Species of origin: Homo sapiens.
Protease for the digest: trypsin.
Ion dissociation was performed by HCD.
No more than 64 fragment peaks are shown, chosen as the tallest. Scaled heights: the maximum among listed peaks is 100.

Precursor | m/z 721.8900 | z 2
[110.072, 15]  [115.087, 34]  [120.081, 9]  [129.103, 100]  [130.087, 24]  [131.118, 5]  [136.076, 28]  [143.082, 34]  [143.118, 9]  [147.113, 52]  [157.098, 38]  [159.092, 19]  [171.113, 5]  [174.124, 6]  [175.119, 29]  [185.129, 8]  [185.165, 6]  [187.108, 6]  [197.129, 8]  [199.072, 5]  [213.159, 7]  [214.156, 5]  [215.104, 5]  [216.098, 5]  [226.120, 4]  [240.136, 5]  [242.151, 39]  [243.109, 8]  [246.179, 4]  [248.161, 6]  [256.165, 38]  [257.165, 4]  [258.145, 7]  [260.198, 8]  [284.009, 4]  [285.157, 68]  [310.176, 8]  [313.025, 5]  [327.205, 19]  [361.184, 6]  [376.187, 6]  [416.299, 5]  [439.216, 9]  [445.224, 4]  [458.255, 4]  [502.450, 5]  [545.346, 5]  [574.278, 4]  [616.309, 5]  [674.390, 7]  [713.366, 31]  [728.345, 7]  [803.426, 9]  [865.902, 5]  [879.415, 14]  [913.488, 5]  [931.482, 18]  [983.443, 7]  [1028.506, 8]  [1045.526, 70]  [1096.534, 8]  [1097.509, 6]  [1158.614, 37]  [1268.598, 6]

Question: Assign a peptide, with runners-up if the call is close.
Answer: (carb)-IQINQEEERLK (highly likely, 90%)

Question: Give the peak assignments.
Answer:
147.113,y(1)
260.198,y(2)
416.299,y(3)
545.346,y(4)
674.390,y(5)
803.426,y(6)
931.482,y(7)
1045.526,y(8)
1158.614,y(9)
157.098,b(1)
285.157,b(2)
130.087,y(1)-NH3
1028.506,y(8)-NH3
129.103,a(1)
257.165,a(2)
713.366,precursor-NH3²⁺
214.156,int QI-CO
242.151,int QI
243.109,int NQ

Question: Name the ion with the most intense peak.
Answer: The identity of the m/z 129.103 peak is a(1): the first residue (I), charge 1+, minus CO.

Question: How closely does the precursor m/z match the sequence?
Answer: The calculated m/z is 721.8835, so the error is +9.0 ppm.